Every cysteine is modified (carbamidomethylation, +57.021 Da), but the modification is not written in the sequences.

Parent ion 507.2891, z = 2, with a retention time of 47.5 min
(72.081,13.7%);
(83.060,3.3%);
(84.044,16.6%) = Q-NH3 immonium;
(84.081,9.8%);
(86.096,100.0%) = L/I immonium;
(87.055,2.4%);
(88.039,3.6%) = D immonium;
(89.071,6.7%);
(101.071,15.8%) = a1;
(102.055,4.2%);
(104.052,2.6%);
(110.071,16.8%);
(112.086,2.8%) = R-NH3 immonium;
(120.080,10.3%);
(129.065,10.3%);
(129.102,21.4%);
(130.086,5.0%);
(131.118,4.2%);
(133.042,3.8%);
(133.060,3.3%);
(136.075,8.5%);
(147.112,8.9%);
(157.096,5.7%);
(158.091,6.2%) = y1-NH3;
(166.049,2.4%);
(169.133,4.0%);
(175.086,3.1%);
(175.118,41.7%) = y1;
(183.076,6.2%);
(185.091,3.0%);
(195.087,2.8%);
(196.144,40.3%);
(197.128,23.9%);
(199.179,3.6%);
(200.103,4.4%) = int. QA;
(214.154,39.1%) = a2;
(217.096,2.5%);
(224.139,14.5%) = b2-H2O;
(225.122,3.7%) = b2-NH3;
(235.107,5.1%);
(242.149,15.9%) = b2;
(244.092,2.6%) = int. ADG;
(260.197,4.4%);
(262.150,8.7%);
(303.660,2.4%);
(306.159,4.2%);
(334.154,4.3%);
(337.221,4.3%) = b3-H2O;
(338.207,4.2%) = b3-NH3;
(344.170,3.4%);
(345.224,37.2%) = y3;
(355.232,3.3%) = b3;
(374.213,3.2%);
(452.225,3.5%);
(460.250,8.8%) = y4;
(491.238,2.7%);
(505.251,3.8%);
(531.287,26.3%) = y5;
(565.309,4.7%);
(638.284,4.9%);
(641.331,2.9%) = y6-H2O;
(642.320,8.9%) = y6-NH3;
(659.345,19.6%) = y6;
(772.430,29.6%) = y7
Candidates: {"QILQADGLR": 0.99}
PTMs: none; Precursor error: -2.9 ppm; Backbone bonds with an ion: 6 of 8; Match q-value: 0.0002; From protein: Solute carrier family 25 member 44 (SLC25A44, Q96H78); Residues: 172-180; Organism: Homo sapiens; Residues whose order the peaks leave open: Q1-I2, G7-L8

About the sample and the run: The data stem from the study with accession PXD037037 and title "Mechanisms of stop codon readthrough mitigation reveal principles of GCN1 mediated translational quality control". Species in the dataset: Caenorhabditis elegans and Homo sapiens. The protease here was trypsin. The measurements used Q Exactive HF as the mass spectrometer and HCD for fragmentation.